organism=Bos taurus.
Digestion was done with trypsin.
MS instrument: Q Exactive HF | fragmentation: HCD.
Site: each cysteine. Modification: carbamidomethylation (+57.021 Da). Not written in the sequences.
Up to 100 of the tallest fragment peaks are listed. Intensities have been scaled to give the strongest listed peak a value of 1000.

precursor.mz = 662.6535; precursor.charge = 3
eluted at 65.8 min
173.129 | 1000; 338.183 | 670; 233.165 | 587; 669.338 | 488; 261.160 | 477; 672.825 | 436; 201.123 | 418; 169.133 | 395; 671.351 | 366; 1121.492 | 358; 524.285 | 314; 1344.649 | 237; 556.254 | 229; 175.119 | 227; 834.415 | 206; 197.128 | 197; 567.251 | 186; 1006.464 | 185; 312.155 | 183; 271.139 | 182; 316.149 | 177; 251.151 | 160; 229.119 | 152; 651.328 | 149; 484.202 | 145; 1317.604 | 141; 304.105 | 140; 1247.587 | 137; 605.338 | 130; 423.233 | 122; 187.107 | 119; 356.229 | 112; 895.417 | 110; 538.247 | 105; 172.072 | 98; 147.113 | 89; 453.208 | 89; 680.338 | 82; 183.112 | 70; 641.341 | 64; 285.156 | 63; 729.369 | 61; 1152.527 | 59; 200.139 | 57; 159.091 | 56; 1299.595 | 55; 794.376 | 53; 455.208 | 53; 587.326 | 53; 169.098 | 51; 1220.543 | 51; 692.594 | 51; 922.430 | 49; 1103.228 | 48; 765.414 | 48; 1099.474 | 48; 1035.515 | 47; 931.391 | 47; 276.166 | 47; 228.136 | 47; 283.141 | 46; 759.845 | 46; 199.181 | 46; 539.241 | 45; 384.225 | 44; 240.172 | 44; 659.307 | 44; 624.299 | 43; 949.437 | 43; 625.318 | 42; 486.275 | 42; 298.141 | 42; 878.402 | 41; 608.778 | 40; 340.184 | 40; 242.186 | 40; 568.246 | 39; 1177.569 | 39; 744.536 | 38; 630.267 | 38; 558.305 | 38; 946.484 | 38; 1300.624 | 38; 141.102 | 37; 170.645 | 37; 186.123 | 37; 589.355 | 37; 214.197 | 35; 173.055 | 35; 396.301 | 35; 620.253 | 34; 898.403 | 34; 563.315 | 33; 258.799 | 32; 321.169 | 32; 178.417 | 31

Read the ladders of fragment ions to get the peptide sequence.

From precursor m/z 662.6535 and charge 3+, the neutral mass comes to 1984.939 Da.

In the y series, reading runs from the C-terminus and begins at water plus a proton (19.018):
y1 175.119: +156.101 = R
y2 276.166: +101.047 = T
y3 423.233: +147.067 = F
y4 524.285: +101.052 = T
y5 671.351: +147.066 = F
y6 834.415: +163.064 = Y
y7 949.437: +115.022 = D
y8 1006.464: +57.027 = G
y9 1121.492: +115.028 = D
y10 1220.543: +99.051 = V
y11 1317.604: +97.061 = P
Remaining mass between the last y ion and MH+: 668.34 = a gap, left open

From a start of one proton (1.007), the b ions read from the N-terminal end:
b2 251.151: +250.144 = a gap consistent with H + L/I
b4 455.208: +204.057 = a gap consistent with G + M(+15.99)
b5 556.254: +101.046 = T
b6 669.338: +113.084 = L/I
b ion 1152.527: +483.189 = a gap, left open

From these steps alone: [250.144 Da][204.057 Da]TLPVDGDYFTFTR. L = Leu or Ile.

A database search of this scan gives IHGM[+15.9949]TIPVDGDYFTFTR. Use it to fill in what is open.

IH weighs 250.143, for the gap of 250.144.
GM[+15.9949] weighs 204.057, for the gap of 204.057.
Whole peptide: calculated 1984.935 Da, measured 1984.939.

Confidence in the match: almost certain, 99%
Explained peaks: y(1) 175.12 | y(2) 276.17 | y(3) 423.23 | y(4) 524.29 | y(5) 671.35 | y(6) 834.42 | y(7) 949.44 | y(8) 1006.46 | y(9) 1121.49 | y(10) 1220.54 | y(11) 1317.60 | y(11)^2 659.31 | b(2) 251.15 | b(4) 455.21 | b(5) 556.25 | b(6) 669.34 | b(11) 1152.53 | y(11)-H2O 1299.60 | b(5)-H2O 538.25 | b(6)-CH4SO 605.34 | b(6)-H2O 651.33 | a(6) 641.34 | int. PVD 312.16 | int. PVDGD 484.20
Probable co-eluting peptide: LFVGNLPPDITEEEMRK (3+), giving y(1) 147.11 | b(2) 261.16 | y(7) 922.43 | y(8) 1035.52 | y(10) 1247.59 | y(11) 1344.65